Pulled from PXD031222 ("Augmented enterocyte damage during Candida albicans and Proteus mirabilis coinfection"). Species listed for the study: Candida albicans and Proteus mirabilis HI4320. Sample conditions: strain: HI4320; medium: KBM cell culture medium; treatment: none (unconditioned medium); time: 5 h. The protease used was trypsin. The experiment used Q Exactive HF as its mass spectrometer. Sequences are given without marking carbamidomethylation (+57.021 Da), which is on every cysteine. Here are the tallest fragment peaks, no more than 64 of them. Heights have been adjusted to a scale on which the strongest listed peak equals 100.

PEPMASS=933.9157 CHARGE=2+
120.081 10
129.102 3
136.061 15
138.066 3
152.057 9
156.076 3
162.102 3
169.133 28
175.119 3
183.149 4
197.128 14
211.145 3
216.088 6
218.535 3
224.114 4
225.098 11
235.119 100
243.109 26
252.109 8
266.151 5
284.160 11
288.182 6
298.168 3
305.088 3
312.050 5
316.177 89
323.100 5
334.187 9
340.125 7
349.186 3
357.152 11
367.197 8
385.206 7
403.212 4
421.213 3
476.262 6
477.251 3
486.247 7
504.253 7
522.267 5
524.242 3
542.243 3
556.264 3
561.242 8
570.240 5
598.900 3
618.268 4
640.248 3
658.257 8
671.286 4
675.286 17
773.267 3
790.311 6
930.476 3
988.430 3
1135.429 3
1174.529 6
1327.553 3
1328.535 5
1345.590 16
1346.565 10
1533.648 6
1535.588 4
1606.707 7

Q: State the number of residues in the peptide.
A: Its length is 18 residues.

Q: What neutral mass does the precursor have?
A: Computed: 1865.817 Da. Method: (m/z − 1.00728) × 2.

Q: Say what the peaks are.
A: y2 = 243.109, y3 = 357.152, y5 = 561.242, y6 = 618.268, y7 = 675.286, y8 = 790.311, y11 = 1135.429, y15 = 1533.648, b2 = 235.119, b3 = 334.187, b5 = 522.267, y2-H2O = 225.098, y3-NH3 = 340.125, y7-NH3 = 658.257, y13-H2O = 1327.553, y13-NH3 = 1328.535, b3-H2O = 316.177, b4-H2O = 403.212, b5-H2O = 504.253, b9-H2O = 930.476, b11-H2O = 1174.529, b16-H2O = 1606.707, int. PV-CO = 169.133, int. PL-CO = 183.149, int. PV = 197.128, int. PL = 211.145, int. NH-CO = 224.114, int. NH = 252.109, int. PVS-H2O = 266.151, int. PVS = 284.160, int. PVST = 385.206, int. PLSEE = 556.264, int. PLSEED = 671.286, immonium F = 120.081

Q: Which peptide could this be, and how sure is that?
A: HPVSTPLSEEDGGGFNHS
P(correct): 0.99
Alternatives: n/a